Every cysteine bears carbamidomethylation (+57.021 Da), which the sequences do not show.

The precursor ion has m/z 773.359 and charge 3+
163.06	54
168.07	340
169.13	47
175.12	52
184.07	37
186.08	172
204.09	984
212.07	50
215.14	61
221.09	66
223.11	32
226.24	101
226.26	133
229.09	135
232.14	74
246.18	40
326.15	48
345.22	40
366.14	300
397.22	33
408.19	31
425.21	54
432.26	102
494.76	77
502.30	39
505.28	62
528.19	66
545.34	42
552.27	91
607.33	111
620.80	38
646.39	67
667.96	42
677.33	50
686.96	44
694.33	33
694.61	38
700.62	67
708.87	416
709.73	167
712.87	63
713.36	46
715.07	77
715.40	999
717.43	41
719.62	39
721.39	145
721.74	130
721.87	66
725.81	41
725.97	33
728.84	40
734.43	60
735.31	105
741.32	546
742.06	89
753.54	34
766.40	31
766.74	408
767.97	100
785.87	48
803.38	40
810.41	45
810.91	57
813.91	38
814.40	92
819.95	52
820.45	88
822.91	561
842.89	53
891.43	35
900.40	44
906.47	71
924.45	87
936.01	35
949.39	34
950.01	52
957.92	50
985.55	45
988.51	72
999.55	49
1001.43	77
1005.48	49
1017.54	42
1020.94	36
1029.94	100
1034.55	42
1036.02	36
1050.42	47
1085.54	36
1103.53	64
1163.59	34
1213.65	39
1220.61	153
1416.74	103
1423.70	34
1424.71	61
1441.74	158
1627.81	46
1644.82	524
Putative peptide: NNPVGENATLSLGR carrying about 876 Da of N-glycan of unsettled composition
Match confidence: 0.90
Could also be: none close
Measured neutral mass: 2317.055 Da
Peak labels: 168.07: oxonium HexNAc-2H2O | 175.12: y1 | 186.08: oxonium HexNAc-H2O | 204.09: oxonium HexNAc | 212.07: b2-NH3 | 229.09: b2 | 232.14: y2 | 326.15: b3 | 345.22: y3 | 366.14: oxonium HexHexNAc | 397.22: a4 | 408.19: b4-NH3 | 425.21: b4 | 432.26: y4 | 528.19: oxonium Hex2HexNAc | 545.34: y5 | 607.33: y12++ | 646.39: y6 | 717.43: y7 | 822.91: Y1++ | 924.45: Y2++ | 1005.48: Y3++ | 1017.54: y10 | 1213.65: y12 | 1441.74: Y0 | 1644.82: Y1

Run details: The sample was sourced from Arabidopsis thaliana. Sample conditions: strain: Col-0; genotype: wild type; material: shoot; treatment: abscisic acid (ABA); dose: 50 µM; time: 90 min; extract: phosphopeptide enrichment (HAMMOC). Digestion was done with trypsin. The measurements used Q Exactive as the mass spectrometer and HCD for fragmentation.